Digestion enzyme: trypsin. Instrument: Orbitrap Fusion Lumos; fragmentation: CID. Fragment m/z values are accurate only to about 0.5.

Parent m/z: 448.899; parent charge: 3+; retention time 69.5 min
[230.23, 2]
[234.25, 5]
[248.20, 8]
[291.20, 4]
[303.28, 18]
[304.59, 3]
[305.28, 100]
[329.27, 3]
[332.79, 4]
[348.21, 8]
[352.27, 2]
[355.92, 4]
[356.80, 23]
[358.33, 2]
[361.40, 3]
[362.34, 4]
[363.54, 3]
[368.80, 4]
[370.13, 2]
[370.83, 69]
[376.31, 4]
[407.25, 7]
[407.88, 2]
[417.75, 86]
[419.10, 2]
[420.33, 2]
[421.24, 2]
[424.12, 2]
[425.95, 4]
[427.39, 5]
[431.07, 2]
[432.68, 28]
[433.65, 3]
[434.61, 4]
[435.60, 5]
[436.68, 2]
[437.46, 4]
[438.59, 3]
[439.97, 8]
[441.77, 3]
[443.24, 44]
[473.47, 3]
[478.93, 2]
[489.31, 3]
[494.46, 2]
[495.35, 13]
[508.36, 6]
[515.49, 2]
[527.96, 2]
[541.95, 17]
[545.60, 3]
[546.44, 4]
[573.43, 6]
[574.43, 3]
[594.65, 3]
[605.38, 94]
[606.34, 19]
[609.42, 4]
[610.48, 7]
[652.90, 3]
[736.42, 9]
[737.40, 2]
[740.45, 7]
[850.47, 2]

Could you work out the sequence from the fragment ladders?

A precursor at m/z 448.899 with charge 3+ means a neutral mass of 1343.675 Da.

From a start of water plus a proton (19.018), the y ions read from the C-terminal end:
y ion 508.36: +489.34 = an unresolved gap
y ion 605.38: +97.02 = P
y ion 736.42: +131.04 = M
y ion 850.47: +114.05 = N
How far from the last y ion to MH+? 494.21 = perhaps H + Q, after taking off the terminal +229.16 (order unknown)

The b series goes from the N-terminus, and its starting value is a proton (1.007):
b1 358.33: +357.32 = Q with the terminal +229.16
b2 495.35: +137.02 = H
b3 609.42: +114.07 = N
b4 740.45: +131.03 = M

These steps get as far as (tmt)-QHNMP<489.34>, leaving the gaps open.

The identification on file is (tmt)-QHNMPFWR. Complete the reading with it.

FWR accounts for the 489.34 gap (calc. 489.249).
Peptide mass: 1343.676 Da (calculated).

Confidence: high
Ion assignments:
mz,ion
305.28,b3++
605.38,y4
370.83,b4++
443.24,p-H2O+++
606.34,y4 M+1
303.28,y4++
495.35,b2
736.42,y5
740.45,b4
508.36,y3
609.42,b3
368.80,y5++
737.40,y5 M+1
358.33,b1
850.47,y6